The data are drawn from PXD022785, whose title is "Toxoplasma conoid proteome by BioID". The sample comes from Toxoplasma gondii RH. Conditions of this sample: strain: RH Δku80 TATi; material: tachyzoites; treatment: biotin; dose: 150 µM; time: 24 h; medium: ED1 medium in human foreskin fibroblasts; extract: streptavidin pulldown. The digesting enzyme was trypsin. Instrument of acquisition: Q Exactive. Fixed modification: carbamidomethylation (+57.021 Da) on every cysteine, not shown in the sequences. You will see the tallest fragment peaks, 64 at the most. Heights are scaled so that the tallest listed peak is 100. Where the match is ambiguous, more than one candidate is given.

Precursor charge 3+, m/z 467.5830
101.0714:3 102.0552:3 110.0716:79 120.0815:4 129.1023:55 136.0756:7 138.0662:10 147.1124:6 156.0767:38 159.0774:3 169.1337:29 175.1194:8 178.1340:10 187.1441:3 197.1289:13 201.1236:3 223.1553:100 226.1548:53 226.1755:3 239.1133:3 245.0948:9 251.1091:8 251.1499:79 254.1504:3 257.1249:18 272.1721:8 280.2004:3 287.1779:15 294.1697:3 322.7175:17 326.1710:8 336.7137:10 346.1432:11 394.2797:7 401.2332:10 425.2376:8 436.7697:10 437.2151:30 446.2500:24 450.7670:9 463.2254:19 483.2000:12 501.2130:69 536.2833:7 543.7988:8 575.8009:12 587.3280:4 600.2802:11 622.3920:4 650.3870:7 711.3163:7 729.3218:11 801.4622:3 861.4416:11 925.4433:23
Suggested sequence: HIPKPVEVPM[Oxidation]TH 85%; else HIPKPVEVP[Oxidation]MTH 10%
The site of the modification is ambiguous.
Modified residues: oxidation on M10
Bond coverage: 8 of 11
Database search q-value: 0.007
From protein: Alveolin domain containing intermediate filament IMC4 (BN1205_024040, A0A0F7UX90)
Residues: 226-237
Species: Toxoplasma gondii
Cleavage: one end was not made by the enzyme
Fragment ions for the first candidate: {"imm E": 102.0552, "imm H": 110.0716, "y1-18": 138.0662, "y1": 156.0767, "internal PV-28": 169.1337, "internal PV": 197.1289, "a2": 223.1553, "internal PK": 226.1548, "y2-18": 239.1133, "internal PM[Oxidation]": 245.0948, "y4(2+)": 251.1091, "b2": 251.1499, "y2": 257.1249, "b5(2+)": 287.1779, "internal PVE": 326.1710, "b6(2+)": 336.7137, "internal PM[Oxidation]T": 346.1432, "b7(2+)": 401.2332, "internal PVEV": 425.2376, "y4-64": 437.2151, "p-64(3+)": 446.2500, "b8(2+)": 450.7670, "y8(2+)": 463.2254, "y4-18": 483.2000, "y4": 501.2130, "y5-64": 536.2833, "y10-64(2+)": 543.7988, "y10(2+)": 575.8009, "y5": 600.2802, "internal PKPVEV": 650.3870, "y6-18": 711.3163, "y6": 729.3218, "b7": 801.4622, "y8-64": 861.4416, "y8": 925.4433}